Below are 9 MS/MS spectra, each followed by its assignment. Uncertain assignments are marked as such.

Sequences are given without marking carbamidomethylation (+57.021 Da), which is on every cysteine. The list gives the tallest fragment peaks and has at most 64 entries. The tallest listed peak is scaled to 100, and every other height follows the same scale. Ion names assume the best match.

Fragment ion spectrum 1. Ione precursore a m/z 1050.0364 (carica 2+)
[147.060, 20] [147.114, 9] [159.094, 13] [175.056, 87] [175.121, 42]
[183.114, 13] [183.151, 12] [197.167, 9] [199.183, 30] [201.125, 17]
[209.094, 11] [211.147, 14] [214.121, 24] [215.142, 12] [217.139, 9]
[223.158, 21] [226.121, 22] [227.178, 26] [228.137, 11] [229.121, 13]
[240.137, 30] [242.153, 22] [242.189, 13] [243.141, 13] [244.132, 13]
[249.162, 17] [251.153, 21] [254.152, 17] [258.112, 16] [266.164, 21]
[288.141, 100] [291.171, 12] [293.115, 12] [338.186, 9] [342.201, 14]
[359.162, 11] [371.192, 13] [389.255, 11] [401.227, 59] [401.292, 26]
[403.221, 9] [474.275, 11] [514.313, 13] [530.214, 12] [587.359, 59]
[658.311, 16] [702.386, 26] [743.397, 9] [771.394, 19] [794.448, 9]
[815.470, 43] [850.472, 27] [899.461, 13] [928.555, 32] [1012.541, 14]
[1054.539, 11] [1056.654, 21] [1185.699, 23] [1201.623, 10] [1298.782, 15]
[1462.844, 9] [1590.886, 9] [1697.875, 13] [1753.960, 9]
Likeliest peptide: no peptide assigned

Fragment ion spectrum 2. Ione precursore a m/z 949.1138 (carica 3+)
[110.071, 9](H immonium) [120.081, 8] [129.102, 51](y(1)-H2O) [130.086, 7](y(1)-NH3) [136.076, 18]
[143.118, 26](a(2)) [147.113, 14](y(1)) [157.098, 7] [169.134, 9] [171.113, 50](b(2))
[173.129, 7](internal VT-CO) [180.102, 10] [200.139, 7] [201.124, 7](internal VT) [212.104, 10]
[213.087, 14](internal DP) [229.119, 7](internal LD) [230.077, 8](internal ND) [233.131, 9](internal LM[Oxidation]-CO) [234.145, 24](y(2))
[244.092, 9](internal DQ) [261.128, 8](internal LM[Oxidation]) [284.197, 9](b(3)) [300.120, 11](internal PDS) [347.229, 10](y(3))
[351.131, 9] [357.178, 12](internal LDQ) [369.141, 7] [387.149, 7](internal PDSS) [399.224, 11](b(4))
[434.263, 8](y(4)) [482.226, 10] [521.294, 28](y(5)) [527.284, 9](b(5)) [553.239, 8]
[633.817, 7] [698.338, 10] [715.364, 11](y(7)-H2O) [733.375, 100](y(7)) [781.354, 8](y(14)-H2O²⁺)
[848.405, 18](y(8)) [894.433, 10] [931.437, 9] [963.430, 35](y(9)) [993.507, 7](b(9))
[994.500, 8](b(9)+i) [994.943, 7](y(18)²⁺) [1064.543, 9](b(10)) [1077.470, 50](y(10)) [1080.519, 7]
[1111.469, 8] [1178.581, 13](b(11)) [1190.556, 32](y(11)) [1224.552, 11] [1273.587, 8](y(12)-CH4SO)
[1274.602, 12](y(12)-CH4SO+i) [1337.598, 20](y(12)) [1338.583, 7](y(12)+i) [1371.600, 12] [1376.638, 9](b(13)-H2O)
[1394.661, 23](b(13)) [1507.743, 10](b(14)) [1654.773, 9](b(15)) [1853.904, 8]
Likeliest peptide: VALDQVTEHANSELM[Oxidation]LNDDPDSSISK via the M+1 peak, 99%

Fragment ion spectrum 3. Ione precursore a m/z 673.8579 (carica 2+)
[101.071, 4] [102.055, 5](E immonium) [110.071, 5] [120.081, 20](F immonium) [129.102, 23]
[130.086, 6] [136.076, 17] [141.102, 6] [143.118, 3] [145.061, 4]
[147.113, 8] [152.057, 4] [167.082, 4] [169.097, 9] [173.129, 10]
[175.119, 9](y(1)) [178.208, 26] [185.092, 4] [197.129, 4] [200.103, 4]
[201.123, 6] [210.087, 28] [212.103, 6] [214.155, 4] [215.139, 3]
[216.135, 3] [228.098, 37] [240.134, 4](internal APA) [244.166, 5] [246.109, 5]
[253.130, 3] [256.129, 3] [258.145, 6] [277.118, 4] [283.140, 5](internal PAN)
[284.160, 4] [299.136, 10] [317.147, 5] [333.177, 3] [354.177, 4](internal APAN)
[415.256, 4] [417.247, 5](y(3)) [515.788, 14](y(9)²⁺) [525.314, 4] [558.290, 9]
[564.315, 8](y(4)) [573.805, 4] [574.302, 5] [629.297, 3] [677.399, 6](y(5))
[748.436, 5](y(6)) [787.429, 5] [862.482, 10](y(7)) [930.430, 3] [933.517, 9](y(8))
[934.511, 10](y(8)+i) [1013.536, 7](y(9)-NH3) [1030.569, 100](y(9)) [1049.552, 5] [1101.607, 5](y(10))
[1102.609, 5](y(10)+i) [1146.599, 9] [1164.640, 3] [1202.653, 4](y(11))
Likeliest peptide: [Acetyl]-TTAPANALFLER via the M+1 peak, 99%

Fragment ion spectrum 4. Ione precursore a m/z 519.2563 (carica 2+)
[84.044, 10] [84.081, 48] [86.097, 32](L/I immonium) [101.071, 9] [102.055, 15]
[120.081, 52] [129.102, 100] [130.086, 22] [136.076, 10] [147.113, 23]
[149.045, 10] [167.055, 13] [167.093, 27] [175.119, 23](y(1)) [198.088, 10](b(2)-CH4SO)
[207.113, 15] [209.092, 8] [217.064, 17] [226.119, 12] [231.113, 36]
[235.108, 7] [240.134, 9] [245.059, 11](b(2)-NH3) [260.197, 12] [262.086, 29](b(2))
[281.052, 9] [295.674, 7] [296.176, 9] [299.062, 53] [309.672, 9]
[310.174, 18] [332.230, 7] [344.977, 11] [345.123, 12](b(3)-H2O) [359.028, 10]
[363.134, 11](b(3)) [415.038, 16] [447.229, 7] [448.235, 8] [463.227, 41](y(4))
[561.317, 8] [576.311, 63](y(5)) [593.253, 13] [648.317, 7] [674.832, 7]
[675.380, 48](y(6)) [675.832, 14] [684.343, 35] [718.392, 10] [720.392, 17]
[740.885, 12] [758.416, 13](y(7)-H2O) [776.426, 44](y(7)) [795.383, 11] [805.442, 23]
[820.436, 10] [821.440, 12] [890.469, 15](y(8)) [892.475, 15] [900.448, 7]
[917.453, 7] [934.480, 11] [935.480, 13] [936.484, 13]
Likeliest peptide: M[Oxidation]NTVISNSR, 99%

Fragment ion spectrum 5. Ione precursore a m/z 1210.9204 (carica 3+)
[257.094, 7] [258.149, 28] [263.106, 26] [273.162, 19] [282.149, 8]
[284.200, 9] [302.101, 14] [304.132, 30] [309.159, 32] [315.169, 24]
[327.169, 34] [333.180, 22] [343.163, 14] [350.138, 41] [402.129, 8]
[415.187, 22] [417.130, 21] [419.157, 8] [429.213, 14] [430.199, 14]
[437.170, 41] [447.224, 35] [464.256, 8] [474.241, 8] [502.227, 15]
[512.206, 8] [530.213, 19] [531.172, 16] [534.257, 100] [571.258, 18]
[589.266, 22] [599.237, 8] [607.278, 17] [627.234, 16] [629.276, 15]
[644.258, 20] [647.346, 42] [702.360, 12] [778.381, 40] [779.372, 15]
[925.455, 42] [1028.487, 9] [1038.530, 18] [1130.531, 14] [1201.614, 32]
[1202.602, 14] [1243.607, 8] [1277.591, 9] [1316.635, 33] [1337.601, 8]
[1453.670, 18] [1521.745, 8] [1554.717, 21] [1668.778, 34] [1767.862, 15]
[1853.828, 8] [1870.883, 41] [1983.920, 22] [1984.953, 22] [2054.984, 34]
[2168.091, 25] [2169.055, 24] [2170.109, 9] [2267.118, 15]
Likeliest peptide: unassigned

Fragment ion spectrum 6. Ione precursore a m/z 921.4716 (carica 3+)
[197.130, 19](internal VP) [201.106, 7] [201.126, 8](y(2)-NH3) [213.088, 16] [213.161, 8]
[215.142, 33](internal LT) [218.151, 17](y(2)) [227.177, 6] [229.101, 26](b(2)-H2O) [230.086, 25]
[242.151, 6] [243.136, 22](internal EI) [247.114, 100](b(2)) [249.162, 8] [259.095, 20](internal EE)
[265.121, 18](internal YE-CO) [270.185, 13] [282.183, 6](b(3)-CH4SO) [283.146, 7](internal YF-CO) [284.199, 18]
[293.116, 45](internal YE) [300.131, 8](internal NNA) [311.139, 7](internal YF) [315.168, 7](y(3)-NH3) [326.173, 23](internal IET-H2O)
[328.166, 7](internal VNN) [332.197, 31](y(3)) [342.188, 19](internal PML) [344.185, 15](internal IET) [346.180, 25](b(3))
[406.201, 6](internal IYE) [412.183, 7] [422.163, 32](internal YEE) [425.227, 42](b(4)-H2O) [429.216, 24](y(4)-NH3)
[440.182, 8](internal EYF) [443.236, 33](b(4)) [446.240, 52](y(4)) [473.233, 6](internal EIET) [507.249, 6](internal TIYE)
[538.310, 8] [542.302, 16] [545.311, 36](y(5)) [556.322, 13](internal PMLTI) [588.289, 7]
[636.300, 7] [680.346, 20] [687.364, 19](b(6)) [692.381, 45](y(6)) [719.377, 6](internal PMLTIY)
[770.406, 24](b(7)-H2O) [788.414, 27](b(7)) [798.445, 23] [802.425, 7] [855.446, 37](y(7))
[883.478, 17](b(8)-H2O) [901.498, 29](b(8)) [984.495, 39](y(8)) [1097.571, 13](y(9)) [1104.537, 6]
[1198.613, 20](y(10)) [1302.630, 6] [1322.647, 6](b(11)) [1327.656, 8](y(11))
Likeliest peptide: VM[Oxidation]VPMLTIYEEIETIEYFVNNAK, 98%

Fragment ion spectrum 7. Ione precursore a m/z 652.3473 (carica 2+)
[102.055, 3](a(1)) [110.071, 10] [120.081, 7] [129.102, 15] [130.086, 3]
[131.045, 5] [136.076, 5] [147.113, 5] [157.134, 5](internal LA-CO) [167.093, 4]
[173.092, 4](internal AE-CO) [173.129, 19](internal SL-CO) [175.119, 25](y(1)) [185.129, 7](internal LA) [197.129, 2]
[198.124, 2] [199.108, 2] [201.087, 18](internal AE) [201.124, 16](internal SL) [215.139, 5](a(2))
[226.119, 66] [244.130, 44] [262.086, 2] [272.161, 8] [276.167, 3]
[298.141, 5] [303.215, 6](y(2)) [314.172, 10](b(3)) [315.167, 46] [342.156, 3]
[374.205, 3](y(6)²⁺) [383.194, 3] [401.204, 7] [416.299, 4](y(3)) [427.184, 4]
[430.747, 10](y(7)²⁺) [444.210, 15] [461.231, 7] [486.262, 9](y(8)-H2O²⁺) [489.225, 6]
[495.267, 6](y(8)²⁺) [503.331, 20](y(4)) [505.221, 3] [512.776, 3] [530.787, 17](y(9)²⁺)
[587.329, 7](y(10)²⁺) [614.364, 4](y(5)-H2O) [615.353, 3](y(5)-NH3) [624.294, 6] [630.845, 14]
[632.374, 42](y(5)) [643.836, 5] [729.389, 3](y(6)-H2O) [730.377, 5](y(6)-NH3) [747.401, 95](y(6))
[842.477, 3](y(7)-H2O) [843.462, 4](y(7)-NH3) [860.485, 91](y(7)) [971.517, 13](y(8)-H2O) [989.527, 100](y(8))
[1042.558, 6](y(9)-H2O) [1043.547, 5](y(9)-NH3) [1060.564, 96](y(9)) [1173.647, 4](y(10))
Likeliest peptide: [Acetyl]-SLAEIDESLKR via the M+1 peak, 90%

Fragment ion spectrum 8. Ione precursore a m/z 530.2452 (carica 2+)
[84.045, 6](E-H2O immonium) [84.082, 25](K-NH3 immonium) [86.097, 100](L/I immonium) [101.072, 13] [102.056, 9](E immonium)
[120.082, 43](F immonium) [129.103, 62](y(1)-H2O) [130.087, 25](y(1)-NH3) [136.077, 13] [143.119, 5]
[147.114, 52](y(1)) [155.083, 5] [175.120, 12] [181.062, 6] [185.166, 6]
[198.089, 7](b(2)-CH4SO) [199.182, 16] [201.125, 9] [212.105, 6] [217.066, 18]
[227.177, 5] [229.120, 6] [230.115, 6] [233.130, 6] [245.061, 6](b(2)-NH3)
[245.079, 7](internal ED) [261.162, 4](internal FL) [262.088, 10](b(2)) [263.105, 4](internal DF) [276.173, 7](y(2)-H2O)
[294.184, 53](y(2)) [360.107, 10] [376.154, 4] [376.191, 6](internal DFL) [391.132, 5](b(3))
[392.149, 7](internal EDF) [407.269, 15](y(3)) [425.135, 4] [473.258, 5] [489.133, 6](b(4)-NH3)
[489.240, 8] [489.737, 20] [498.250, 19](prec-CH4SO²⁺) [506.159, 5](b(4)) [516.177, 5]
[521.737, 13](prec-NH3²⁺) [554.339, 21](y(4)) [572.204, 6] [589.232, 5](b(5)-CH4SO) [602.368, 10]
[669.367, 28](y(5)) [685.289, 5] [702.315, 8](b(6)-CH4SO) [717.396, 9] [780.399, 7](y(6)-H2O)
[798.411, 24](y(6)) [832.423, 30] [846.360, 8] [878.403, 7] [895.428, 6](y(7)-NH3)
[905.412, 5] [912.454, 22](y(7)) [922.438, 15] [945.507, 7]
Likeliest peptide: M[Oxidation]NEDFLFK, 99%

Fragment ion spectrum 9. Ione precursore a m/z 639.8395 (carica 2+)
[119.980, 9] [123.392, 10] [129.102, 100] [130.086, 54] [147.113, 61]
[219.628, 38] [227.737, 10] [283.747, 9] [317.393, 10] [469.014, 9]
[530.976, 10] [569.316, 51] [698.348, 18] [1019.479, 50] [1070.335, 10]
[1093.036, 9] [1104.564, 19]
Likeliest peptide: unknown

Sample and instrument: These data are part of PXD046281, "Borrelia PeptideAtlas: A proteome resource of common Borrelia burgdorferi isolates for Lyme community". Organism of origin: Borreliella burgdorferi. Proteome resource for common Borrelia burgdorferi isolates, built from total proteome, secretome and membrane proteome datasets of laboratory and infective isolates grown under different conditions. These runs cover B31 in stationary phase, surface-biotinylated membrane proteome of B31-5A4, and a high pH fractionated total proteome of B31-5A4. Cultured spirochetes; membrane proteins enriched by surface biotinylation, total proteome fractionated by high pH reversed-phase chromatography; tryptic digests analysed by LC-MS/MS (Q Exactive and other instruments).